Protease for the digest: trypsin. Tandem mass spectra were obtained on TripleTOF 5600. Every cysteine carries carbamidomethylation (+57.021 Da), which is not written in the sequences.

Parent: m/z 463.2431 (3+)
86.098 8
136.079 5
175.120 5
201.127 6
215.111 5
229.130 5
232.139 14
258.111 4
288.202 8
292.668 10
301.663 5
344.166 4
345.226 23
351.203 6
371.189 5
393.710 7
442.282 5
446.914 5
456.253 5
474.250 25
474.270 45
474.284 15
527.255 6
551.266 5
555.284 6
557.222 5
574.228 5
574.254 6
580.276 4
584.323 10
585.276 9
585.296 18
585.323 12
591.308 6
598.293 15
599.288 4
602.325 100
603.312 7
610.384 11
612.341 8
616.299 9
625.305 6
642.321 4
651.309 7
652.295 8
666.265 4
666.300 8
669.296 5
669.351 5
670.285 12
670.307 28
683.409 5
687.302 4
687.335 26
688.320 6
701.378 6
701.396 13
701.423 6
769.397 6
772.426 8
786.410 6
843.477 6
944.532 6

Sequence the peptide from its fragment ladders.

The neutral mass of the precursor (m/z 463.2431, 3+) is 1386.707 Da.

y fragments, read from the C-terminus, starting with one water and one proton (19.018):
y1 175.120: +156.102 = R
y2 232.139: +57.019 = G
y3 345.226: +113.087 = L/I
y4 474.270: +129.044 = E
y5 602.325: +128.055 = Q
y6 701.396: +99.071 = V
y7 772.426: +71.030 = A
y8 843.477: +71.051 = A
y9 944.532: +101.055 = T
What is left from the last y ion to MH+: 443.18 = a gap (residues unknown)

Reading the b ions from the N-terminus, with a proton (1.007) as the start:
b(n) 616.299: +615.292 = a gap (residues unknown)
b(n) 687.335: +71.036 = A
b(n) 786.410: +99.075 = V

The steps fix <gap 443.18>TAAVQELGR, where a mass stands for residues that they leave open. Read L as L or I.

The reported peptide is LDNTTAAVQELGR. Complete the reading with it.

443.18: LDNT, 443.202 by calculation
Calculated mass 1386.710 Da; observed 1386.707 Da.

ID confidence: 99%
Explained peaks: 86.098 [immonium L/I]; 175.120 [y1]; 201.127 [a2]; 215.111 [y2-NH3]; 232.139 [y2]; 258.111 [QE internal]; 292.668 [y5-H2O++]; 301.663 [y5++]; 345.226 [y3]; 351.203 [y6++]; 456.253 [y4-H2O]; 474.270 [y4]; 527.255 [b5-H2O]; 584.323 [y5-H2O]; 585.296 [y5-NH3]; 598.293 [b6-H2O]; 602.325 [y5]; 616.299 [b6]; 670.307 [b7-NH3]; 687.335 [b7]; 701.396 [y6]; 772.426 [y7]; 786.410 [b8]; 843.477 [y8]; 944.532 [y9]